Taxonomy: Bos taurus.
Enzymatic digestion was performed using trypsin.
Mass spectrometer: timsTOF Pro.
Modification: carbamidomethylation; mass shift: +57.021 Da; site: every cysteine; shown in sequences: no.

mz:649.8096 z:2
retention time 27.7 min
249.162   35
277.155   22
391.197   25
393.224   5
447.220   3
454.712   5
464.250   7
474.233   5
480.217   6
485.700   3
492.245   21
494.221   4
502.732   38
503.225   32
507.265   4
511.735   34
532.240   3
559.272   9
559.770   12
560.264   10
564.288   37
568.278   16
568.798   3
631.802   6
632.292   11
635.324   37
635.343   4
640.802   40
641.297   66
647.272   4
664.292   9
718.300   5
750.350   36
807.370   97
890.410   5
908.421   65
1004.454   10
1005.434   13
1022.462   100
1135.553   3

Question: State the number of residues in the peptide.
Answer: The peptide is 12 residues long.

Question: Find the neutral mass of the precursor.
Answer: Subtract 1.00728 from the m/z and multiply the result by 2: 1297.605 Da.

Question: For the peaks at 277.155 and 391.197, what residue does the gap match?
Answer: It works out to 114.042, which fits asparagine (N) (residue mass 114.043).

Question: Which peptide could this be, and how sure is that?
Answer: YLNTGDAGNFAR
Estimated probability: 0.99

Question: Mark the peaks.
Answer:
mz,ion
393.224,y3 +FAR
507.265,y4 +N
564.288,y5 +G
635.324,y6 +A
750.350,y7 +D
807.370,y8 +G
908.421,y9 +T
454.712,y9^2
1022.462,y10 +N
511.735,y10^2
1135.553,y11 +L
568.278,y11^2
277.155,b2 +YL
391.197,b3 +N
492.245,b4 +T
664.292,b6 +GD
890.410,y9-H2O
1004.454,y10-H2O
1005.434,y10-NH3
502.732,y10-H2O^2
503.225,y10-NH3^2
559.272,y11-H2O^2
559.770,y11-NH3^2
474.233,b4-H2O
532.240,b5-NH3
647.272,b6-NH3
718.300,b7-NH3
249.162,a2
464.250,a4
640.802,prec-H2O^2
641.297,prec-NH3^2

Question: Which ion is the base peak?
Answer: m/z 1022.462 is due to y10, that is, the last 10 residues (NTGDAGNFAR), charge 1+.

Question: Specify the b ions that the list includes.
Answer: b2, b3, b4 and b6.

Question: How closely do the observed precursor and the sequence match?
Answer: The error is -0.4 ppm, given a calculated m/z of 649.8098.

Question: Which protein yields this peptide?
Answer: Triacylglycerol lipase (PNLIP, E1BJQ9), residues 343 to 354 (not unique: other genes encoding it, 1).